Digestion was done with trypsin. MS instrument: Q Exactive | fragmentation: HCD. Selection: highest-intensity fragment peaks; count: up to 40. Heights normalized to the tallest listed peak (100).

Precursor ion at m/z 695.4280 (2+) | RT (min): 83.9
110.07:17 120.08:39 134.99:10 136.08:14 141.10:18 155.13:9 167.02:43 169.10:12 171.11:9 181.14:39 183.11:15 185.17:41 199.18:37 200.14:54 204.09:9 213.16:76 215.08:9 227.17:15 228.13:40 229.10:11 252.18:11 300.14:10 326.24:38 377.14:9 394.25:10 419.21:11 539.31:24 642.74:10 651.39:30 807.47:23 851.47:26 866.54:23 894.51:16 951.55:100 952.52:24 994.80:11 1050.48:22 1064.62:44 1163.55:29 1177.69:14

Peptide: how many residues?
15 amino acid residues.

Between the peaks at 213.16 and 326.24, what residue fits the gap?
The difference is 113.08, which corresponds to leucine or isoleucine (L/I), residue mass 113.08.

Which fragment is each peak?
y(1)+ +R(+6) at 181.14, y(2)+ +A at 252.18, y(4)+ +AA at 394.25, y(7)+ +SGL at 651.39, y(9)+ +GV at 807.47, y(10)+ +S at 894.51, y(11)+ +G at 951.55, y(12)+ +I at 1064.62, y(13)+ +I at 1177.69, b(2)+ +VI at 213.16, b(3)+ +I at 326.24, a(2)+ at 185.17, int. IG at 171.11, int. II-CO at 199.18, int. II at 227.17

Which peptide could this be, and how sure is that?
VIIIGSGVSGLAAAR(+6)
Confidence: 99%

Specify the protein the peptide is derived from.
Lysine-specific histone demethylase 1A (KDM1A, O60341), residues 281 to 295.

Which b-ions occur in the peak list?
b2 and b3.

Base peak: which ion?
m/z 951.55 is due to y(11)+, that is, the last 11 residues (GSGVSGLAAAR), charge 1+.

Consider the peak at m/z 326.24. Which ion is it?
m/z 326.24 corresponds to b(3)+, i.e. the first 3 residues (VII), charge 1+.